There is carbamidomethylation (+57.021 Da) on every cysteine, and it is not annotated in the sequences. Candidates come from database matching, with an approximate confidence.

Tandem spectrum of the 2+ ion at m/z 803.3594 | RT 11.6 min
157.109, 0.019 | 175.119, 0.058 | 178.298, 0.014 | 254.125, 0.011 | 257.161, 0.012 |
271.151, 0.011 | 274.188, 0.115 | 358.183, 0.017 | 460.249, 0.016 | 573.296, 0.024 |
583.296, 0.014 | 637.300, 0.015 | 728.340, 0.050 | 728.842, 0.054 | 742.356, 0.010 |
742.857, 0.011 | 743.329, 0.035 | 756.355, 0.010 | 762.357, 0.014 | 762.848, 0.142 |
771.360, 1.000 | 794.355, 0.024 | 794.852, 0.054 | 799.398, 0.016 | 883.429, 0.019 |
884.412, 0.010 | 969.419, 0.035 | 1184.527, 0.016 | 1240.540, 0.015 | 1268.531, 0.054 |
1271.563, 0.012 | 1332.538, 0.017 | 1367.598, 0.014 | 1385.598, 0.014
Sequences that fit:
1) RNSPQCPESM[+15.9949]EVR: 99%
Modified residues: oxidation on M10 | Theoretical neutral mass: 1604.7035 Da | Error: +0.4 ppm | Intensity explained: 80% | Taxon: Mus musculus | Observed mass: 1604.704 Da | Order taken from the database: R1-N2, P4-Q5, P7-E8, S9-E11
Ion assignments: y1-H2O+ 157.109, y1+ 175.119, b2-NH3+ 254.125, y2-NH3+ 257.161, b2+ 271.151, y2+ 274.188, b3+ 358.183, y5-CH4SO+ 573.296, b5+ 583.296, y5+ 637.300, b6+ 743.329, parent-CH4SO++ 771.360, parent-H2O++ 794.355, parent-NH3++ 794.852, y7-CH4SO+ 799.398, b8+ 969.419, b11-CH4SO+ 1268.531, y11-CH4SO+ 1271.563, b11+ 1332.538, b12-CH4SO+ 1367.598

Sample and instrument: The sample was prepared from Mus musculus. Conditions of this sample: strain: HEK293T; extract: chymotrypsin digest. Proteins were digested with chymotrypsin. Acquired on Orbitrap Fusion Lumos.